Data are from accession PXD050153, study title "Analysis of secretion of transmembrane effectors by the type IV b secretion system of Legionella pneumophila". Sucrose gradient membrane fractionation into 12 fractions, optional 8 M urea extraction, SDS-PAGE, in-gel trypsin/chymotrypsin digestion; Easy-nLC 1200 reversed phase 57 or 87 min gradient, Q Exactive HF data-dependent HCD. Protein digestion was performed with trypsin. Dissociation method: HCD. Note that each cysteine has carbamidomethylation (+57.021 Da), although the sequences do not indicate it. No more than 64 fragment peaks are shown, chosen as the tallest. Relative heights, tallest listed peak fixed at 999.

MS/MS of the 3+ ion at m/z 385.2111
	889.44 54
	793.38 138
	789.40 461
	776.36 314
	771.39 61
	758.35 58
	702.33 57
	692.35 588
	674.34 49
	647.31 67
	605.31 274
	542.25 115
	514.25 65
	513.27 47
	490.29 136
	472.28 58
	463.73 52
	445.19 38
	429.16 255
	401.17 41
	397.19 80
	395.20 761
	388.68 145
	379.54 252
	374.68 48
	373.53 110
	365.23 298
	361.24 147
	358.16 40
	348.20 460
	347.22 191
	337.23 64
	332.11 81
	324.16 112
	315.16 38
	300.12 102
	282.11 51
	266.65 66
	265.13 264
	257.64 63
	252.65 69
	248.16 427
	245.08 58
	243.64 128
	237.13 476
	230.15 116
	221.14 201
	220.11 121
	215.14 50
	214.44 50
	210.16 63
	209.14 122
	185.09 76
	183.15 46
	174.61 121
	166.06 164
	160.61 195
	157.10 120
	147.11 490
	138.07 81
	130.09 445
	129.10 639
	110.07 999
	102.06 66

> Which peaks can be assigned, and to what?
m/z 102.06: imm E
m/z 110.07: imm H
m/z 129.10: y1-H2O
m/z 130.09: y1-NH3
m/z 147.11: y1
m/z 157.10: int PS-CO
m/z 174.61: b3-NH3++
m/z 185.09: int PS
m/z 210.16: b2-H2O
m/z 215.14: int IT
m/z 230.15: y2-H2O
m/z 237.13: y4-NH3++
m/z 245.08: int DE
m/z 248.16: y2
m/z 266.65: b5-NH3++
m/z 282.11: int PSD-H2O
m/z 300.12: int PSD
m/z 324.16: b6-NH3++
m/z 332.11: int SDE
m/z 337.23: a3
m/z 347.22: b3-H2O
m/z 348.20: b3-NH3
m/z 358.16: int DEI
m/z 361.24: y3
m/z 365.23: b3
m/z 379.54: precursor-NH3+++
m/z 388.68: b7-NH3++
m/z 395.20: y7++
m/z 397.19: b7++
m/z 429.16: int PSDE
m/z 445.19: int SDEI
m/z 463.73: y8++
m/z 472.28: y4-H2O
m/z 490.29: y4
m/z 513.27: y9++
m/z 542.25: int PSDEI
m/z 605.31: y5
m/z 647.31: b6-NH3
m/z 674.34: y6-H2O
m/z 692.35: y6
m/z 771.39: y7-H2O
m/z 776.36: b7-NH3
m/z 789.40: y7
m/z 793.38: b7
m/z 889.44: b8-NH3

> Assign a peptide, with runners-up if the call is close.
  KVHPSDEITK: high, 99%

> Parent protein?
Porin family protein (JBJ86_13455, A0AAN5T1Q9), residues 222 to 231; it is shared, with other genes numbering 3.

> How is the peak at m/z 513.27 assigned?
Identity of m/z 513.27: y9++ - the last 9 residues (VHPSDEITK), charge 2+.

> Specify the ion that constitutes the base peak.
Peak m/z 110.07 -> imm H: the immonium ion of histidine.

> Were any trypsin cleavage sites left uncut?
n = 1; after K1.